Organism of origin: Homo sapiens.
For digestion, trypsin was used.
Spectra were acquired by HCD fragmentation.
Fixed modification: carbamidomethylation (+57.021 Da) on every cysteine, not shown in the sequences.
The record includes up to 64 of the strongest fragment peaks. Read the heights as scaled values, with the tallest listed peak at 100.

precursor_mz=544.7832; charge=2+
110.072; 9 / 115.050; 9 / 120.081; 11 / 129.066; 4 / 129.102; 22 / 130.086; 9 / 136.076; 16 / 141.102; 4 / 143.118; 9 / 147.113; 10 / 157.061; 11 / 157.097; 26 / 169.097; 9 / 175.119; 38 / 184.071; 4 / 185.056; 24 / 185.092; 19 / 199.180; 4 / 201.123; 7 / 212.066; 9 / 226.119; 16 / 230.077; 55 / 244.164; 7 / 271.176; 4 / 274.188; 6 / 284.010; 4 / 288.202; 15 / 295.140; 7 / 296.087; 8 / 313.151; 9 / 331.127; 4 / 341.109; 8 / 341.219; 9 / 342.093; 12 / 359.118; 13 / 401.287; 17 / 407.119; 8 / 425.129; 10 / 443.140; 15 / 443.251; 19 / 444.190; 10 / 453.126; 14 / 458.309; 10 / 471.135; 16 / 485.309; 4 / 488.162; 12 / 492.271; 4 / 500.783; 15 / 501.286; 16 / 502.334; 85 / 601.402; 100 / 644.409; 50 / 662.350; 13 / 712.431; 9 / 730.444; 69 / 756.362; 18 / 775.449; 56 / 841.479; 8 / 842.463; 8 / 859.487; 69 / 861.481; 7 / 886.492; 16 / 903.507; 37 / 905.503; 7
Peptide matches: {"NN[Deamidated]EEVTLIR": "60%", "N[Deamidated]NEEVTLIR": "35%"}
The doubt is over which residue is modified.
Source protein: E3 ubiquitin-protein ligase HERC2 (HERC2, O95714)
Residues: 1203-1211
Observed mass: 1087.552 Da
Fragment annotation under the best match:
mz,ion
175.12,y1+
201.12,VT internal
212.07,b2-H2O+
230.08,b2+
271.18,y2-NH3+
288.20,y2+
331.13,a3+
341.11,b3-H2O+
342.09,b3-NH3+
359.12,b3+
401.29,y3+
443.25,EVTL internal
471.14,b4-NH3+
485.31,y4-NH3+
488.16,b4+
502.33,y4+
601.40,y5+
712.43,y6-H2O+
730.44,y6+
841.48,y7-H2O+
842.46,y7-NH3+
859.49,y7+